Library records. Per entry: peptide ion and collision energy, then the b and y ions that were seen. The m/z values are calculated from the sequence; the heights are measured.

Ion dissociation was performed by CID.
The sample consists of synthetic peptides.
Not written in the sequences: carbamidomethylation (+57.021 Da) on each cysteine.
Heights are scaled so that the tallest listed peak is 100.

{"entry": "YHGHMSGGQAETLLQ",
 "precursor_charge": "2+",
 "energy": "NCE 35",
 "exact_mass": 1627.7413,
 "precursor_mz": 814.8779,
 "data": [[741.843, 100, "b14^2+"], [685.301, 31, "b13^2+"], [733.346, 10, "y14^2+"], [1369.595, 7, "b13"], [628.759, 6, "b12^2+"], [1155.464, 6, "b11"], [1482.679, 4, "b14"], [955.384, 3, "b9"], [1026.421, 3, "b10"], [260.160, 3, "y2"], [1256.511, 3, "b12"], [1328.626, 2, "y13"], [626.250, 2, "b5"], [474.292, 2, "y4"], [1003.505, 1, "y10"], [301.130, 1, "b2"], [713.282, 1, "b6"], [603.335, 1, "y5"], [770.304, 1, "b7"], [674.372, 1, "y6"], [578.235, 1, "b11^2+"], [1134.546, 1, "y11"], [916.473, 1, "y9"], [373.245, 1, "y3"], [495.210, 1, "b4"], [827.325, 1, "b8"], [859.452, 1, "y8"], [802.430, 1, "y7"], [478.196, 1, "b9^2+"], [358.151, 1, "b3"], [513.714, 1, "b10^2+"], [1465.685, 1, "y14"], [1271.605, 1, "y12"], [636.306, 1, "y12^2+"], [414.166, 1, "b8^2+"]]}

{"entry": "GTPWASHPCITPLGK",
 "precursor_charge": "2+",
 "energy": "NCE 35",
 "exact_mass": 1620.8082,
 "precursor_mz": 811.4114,
 "data": [[732.377, 100, "y13^2+"], [885.486, 46, "y8"], [1109.577, 19, "y10"], [737.337, 19, "b7"], [414.271, 18, "y4"], [1208.552, 16, "b11"], [1022.545, 13, "y9"], [515.319, 10, "y5"], [738.359, 9, "b14^2+"], [1180.614, 8, "y11"], [1107.504, 7, "b10"], [1418.688, 4, "b13"], [782.901, 4, "y14^2+"], [600.278, 3, "b6"], [590.811, 3, "y11^2+"], [1366.694, 3, "y12"], [497.714, 2, "b9^2+"], [788.433, 2, "y7"], [513.246, 2, "b5"], [628.403, 2, "y6"], [442.208, 2, "b4"], [1475.710, 2, "b14"], [317.218, 1, "y3"], [511.776, 1, "y9^2+"], [994.420, 1, "b9"], [653.306, 1, "b12^2+"], [369.172, 1, "b7^2+"], [834.389, 1, "b8"], [443.247, 1, "y8^2+"], [555.292, 1, "y10^2+"], [256.129, 1, "b3"], [1463.746, 1, "y13"], [554.256, 1, "b10^2+"]]}

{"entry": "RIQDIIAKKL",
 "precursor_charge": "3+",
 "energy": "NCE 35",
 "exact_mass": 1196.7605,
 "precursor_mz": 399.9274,
 "data": [[513.278, 100, "b4"], [343.252, 96, "y6^2+"], [459.329, 54, "y4"], [572.413, 47, "y5"], [626.362, 44, "b5"], [286.710, 23, "y5^2+"], [533.840, 18, "b9^2+"], [260.197, 12, "y2"], [388.292, 10, "y3"], [313.685, 6, "b5^2+"], [270.192, 5, "b2"], [739.446, 4, "b6"], [257.143, 4, "b4^2+"], [370.227, 4, "b6^2+"], [132.102, 4, "y1"], [230.168, 3, "y4^2+"], [938.578, 1, "b8"], [810.483, 1, "b7"], [685.497, 1, "y6"], [800.524, 1, "y7"], [521.337, 1, "y9^2+"], [469.793, 1, "b8^2+"], [928.583, 1, "y8"], [398.251, 1, "b3"], [464.795, 1, "y8^2+"], [405.745, 1, "b7^2+"]]}

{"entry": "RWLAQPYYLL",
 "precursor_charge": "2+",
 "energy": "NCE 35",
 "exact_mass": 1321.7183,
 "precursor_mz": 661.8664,
 "data": [[596.319, 100, "b9^2+"], [539.777, 44, "b8^2+"], [655.367, 29, "b5"], [1078.547, 24, "b8"], [915.484, 10, "b7"], [668.365, 9, "y5"], [245.186, 9, "y2"], [527.309, 6, "b4"], [796.424, 4, "y6"], [408.249, 4, "y3"], [1191.631, 3, "b9"], [458.245, 2, "b7^2+"], [456.272, 2, "b3"], [867.461, 1, "y7"], [980.545, 1, "y8"], [343.188, 1, "b2"], [571.313, 1, "y4"], [752.420, 1, "b6"]]}

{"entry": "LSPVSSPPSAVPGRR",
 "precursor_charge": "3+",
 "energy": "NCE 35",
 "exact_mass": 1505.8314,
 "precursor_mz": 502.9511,
 "data": [[653.865, 100, "y13^2+"], [555.804, 20, "y11^2+"], [201.123, 13, "b2"], [512.288, 11, "y10^2+"], [468.772, 9, "y9^2+"], [605.339, 5, "y12^2+"], [397.245, 4, "b4"], [484.277, 4, "b5"], [485.294, 4, "y4"], [697.381, 3, "y14^2+"], [571.309, 1, "b6"], [666.867, 1, "b14^2+"], [175.119, 1, "y1"], [243.151, 1, "y4^2+"], [584.363, 1, "y5"], [420.246, 1, "y8^2+"], [328.204, 1, "y6^2+"], [668.361, 1, "b7"], [298.176, 1, "b3"], [388.242, 1, "y3"], [839.485, 1, "y8"]]}